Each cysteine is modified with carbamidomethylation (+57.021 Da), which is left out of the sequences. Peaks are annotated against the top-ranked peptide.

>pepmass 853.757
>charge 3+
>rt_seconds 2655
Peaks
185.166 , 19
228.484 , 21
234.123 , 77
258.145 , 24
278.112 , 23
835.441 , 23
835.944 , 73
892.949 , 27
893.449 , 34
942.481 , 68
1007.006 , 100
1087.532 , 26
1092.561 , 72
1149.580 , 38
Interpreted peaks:
835.441	y15++
892.949	y16++ +D
942.481	y17++ +V
1007.006	y18++ +E
1149.580	y21++ +DGL
234.123	a2
258.145	int. GTV
893.449	y16++ iso1
Sequence: NFDGLEVDGTVAQINQDGQLNRR (0.60); or other (0.40)
Precursor neutral mass: 2558.249 Da

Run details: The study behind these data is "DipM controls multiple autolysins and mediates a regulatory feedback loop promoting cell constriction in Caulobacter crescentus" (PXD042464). Sampled organism(s): Caulobacter vibrioides. Sample conditions: strain: NA1000 derivative; material: cells; extract: anti-FLAG co-immunoprecipitation after formaldehyde crosslinking. Enzymatic digestion was performed using trypsin. Setup: Q Exactive Plus, HCD.